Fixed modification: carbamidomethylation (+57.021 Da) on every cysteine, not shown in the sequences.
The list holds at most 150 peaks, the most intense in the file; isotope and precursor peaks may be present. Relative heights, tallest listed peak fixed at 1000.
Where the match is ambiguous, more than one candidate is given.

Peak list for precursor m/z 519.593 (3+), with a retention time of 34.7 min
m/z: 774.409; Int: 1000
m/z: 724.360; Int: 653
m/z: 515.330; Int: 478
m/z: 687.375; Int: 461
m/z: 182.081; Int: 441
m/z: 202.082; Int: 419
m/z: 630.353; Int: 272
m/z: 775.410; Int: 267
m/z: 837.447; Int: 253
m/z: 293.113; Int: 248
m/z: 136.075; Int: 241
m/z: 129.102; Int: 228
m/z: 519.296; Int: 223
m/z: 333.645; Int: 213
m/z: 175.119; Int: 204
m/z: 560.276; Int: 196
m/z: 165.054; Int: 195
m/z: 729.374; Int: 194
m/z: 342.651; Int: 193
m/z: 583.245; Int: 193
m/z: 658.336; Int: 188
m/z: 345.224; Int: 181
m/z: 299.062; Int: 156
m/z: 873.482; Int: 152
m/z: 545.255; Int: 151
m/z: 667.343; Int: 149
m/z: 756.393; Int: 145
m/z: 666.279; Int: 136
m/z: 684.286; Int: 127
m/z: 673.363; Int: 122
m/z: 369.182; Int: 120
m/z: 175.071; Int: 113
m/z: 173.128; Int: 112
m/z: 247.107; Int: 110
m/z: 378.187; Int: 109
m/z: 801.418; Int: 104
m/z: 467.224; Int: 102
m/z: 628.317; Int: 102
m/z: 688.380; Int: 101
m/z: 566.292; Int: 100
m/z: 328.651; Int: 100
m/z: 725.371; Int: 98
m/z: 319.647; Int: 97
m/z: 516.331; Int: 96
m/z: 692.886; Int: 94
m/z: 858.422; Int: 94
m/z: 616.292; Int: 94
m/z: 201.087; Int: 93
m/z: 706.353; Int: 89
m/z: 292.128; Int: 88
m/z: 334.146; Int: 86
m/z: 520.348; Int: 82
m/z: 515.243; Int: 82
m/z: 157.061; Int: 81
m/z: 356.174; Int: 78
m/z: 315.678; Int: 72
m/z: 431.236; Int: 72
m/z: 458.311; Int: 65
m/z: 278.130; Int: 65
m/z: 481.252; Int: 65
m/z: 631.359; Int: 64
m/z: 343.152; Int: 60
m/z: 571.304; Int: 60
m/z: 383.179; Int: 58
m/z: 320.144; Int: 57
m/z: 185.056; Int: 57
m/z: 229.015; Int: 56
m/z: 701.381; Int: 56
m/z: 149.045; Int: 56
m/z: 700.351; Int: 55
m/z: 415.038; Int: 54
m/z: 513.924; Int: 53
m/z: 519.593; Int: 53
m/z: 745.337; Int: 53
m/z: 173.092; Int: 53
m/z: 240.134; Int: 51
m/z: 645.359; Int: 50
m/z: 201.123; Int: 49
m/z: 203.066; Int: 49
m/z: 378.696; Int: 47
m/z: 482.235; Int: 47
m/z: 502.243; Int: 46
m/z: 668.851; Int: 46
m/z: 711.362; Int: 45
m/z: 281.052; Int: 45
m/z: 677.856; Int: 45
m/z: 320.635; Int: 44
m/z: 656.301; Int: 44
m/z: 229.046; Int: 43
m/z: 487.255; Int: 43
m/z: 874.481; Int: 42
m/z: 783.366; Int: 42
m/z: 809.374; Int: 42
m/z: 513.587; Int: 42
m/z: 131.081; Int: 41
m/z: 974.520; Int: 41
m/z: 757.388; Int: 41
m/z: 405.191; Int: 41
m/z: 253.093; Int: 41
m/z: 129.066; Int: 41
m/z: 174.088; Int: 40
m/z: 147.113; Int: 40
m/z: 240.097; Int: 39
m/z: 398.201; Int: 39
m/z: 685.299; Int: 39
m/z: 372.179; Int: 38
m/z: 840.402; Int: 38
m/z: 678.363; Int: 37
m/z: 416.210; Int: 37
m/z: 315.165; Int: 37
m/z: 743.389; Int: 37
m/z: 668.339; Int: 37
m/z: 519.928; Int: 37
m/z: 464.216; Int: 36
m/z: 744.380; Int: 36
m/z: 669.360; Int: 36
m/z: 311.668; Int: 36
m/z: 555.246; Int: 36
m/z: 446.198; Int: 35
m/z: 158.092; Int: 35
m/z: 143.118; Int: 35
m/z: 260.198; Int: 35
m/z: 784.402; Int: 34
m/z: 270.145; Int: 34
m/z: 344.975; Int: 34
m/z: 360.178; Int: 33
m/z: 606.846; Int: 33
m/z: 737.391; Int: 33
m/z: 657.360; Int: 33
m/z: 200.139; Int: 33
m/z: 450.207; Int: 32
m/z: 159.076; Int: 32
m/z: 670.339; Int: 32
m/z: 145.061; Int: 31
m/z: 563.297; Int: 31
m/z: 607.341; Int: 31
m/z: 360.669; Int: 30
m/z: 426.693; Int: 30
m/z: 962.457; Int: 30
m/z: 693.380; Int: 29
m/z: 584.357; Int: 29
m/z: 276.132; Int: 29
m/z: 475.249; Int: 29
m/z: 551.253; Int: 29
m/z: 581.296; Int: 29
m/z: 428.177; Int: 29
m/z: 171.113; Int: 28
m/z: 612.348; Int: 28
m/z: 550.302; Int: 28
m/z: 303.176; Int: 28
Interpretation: DSKDHTVSGN(+0.98)GLGIR
Conf.: 99%
Chemical formula: C63H105N21O25 | Theoretical neutral mass: 1555.7590 Da | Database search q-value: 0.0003 | Protein match: Protein piccolo (PCLO, Q9Y6V0) | Order not fixed by the main ion series: K3-H5, G13-I14
Marked peaks:
y1	175.12
y3	345.22
y4	458.31
y5	515.33
y6	630.35
y6(2+)	315.68
y7	687.38
y8	774.41
y9	873.48
y10	974.52
y13(2+)	677.86
y14(3+)	481.25
b2	203.07
b5	583.25
b5(2+)	292.13
b6	684.29
b6(2+)	342.65
b7	783.37
b9(2+)	464.22
y1-NH3	158.09
y7-NH3	670.34
y8-H2O	756.39
y8-H2O(2+)	378.70
y13-H2O(2+)	668.85
b2-H2O	185.06
b4-H2O	428.18
b6-H2O	666.28
b6-H2O(2+)	333.65
b7-H2O(2+)	383.18
b8-H2O(2+)	426.69
a2	175.07
a6	656.30
precursor-H2O(3+)	513.59
precursor-NH3(3+)	513.92
precursor(3+)	519.59
KDHT internal	482.24
b6-H2O(2+) isotope	334.15
b6(2+) isotope	343.15
y5 isotope	516.33
precursor(3+) isotope	519.93
y6 isotope	631.36
y13(2+) isotope	678.36
y7 isotope	688.38
y8 isotope	775.41
y9 isotope	874.48

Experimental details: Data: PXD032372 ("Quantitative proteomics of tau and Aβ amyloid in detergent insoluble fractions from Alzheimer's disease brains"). Sample organism: Homo sapiens. Recorded for this sample: material: frontal cortex; clinical group: Alzheimer's disease. The sample was digested using trypsin. Recorded with HCD fragmentation (instrument: Orbitrap Eclipse).